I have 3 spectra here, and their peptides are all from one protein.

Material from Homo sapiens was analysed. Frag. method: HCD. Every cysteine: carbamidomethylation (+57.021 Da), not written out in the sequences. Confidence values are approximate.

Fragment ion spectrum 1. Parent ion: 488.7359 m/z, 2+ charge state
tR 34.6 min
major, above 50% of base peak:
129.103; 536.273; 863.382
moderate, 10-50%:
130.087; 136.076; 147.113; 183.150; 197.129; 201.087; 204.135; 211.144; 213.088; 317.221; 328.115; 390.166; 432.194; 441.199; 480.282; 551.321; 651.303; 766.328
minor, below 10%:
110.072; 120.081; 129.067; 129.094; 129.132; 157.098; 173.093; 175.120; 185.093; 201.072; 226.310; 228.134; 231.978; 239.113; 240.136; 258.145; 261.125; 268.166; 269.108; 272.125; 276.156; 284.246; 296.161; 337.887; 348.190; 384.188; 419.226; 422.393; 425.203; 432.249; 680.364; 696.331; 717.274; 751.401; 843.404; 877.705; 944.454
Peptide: LPDDPYEK
Confidence in the match: 99%
Assignments:
147.113  y1 +K
276.156  y2 +E
536.273  y4 +PY
651.303  y5 +D
766.328  y6 +D
863.382  y7 +P
432.194  y7++
211.144  b2 +LP
441.199  b4 +DD
129.103  y1-H2O
130.087  y1-NH3
258.145  y2-H2O
183.150  a2
185.093  internal PD-CO
213.088  internal PD
261.125  internal PY
328.115  internal PDD
390.166  internal PYE
717.274  internal PDDPYE
136.076  imm Y

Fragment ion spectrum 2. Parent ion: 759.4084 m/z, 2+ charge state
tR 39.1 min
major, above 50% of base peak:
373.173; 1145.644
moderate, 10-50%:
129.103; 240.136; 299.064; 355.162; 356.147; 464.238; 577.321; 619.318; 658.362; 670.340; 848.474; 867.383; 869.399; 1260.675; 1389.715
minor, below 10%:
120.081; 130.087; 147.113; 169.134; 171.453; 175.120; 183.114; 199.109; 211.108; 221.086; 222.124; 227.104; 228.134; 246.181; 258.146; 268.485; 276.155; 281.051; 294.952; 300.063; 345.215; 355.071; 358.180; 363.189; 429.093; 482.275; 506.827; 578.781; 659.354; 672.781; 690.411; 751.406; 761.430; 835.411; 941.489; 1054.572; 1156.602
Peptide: KEDPTVSALLTSEK
Confidence in the match: 99%
Assignments:
147.113  y1 +K
276.155  y2 +E
363.189  y3 +S
464.238  y4 +T
577.321  y5 +L
690.411  y6 +L
761.430  y7 +A
848.474  y8 +S
1145.644  y11 +PTV
1260.675  y12 +D
1389.715  y13 +E
258.146  b2 +KE
373.173  b3 +D
670.340  b6 +PTV
941.489  b9 +SAL
1054.572  b10 +L
129.103  y1-H2O
130.087  y1-NH3
240.136  b2-H2O
355.162  b3-H2O
356.147  b3-NH3
199.109  internal PT

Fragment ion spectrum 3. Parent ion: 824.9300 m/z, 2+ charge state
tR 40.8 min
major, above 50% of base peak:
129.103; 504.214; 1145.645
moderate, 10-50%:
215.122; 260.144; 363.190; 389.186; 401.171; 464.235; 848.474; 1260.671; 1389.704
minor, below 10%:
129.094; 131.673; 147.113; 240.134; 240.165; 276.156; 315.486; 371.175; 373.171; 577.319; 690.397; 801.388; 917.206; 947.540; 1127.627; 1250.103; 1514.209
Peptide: MKEDPTVSALLTSEK
Confidence in the match: 99%
Assignments:
147.113  y1 +K
276.156  y2 +E
363.190  y3 +S
464.235  y4 +T
577.319  y5 +L
690.397  y6 +L
848.474  y8 +SA
947.540  y9 +V
1145.645  y11 +PT
1260.671  y12 +D
1389.704  y13 +E
260.144  b2 +MK
389.186  b3 +E
504.214  b4 +D
801.388  b7 +PTV
129.103  y1-H2O
1127.627  y11-H2O
371.175  b3-H2O
373.171  internal KED

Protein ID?
Glutathione S-transferase omega-1 (GSTO1, P78417).

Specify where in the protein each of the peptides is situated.
LPDDPYEK (103-110), MKEDPTVSALLTSEK (206-220), KEDPTVSALLTSEK (207-220).

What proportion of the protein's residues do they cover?
10%, that is 23 of 241 residues.